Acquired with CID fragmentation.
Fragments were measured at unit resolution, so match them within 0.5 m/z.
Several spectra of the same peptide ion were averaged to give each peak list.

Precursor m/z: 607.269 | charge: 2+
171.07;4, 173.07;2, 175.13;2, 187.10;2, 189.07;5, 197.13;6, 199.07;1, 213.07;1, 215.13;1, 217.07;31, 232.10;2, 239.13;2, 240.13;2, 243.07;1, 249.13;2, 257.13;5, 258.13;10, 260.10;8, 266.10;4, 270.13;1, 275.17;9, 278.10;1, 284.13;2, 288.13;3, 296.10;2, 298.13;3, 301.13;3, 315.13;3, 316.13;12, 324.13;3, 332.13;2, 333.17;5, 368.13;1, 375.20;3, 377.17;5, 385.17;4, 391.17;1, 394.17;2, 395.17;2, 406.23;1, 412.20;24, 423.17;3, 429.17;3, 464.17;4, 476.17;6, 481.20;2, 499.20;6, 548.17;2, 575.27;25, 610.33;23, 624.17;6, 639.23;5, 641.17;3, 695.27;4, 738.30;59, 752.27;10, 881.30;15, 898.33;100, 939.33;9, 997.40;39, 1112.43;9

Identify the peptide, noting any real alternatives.
TDVC[Carbamidomethyl]YYHQK
Confidence: almost certain, 99%

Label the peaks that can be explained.
275.17  y2
412.20  y3
575.27  y4
738.30  y5
898.33  y6
997.40  y7
499.20  y7(2+)
1112.43  y8
217.07  b2
316.13  b3
476.17  b4
639.23  b5
939.33  b7
257.13  y2-H2O
258.13  y2-NH3
394.17  y3-H2O
881.30  y6-NH3
199.07  b2-H2O
298.13  b3-H2O
189.07  a2

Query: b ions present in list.
b2, b3, b4, b5 and b7.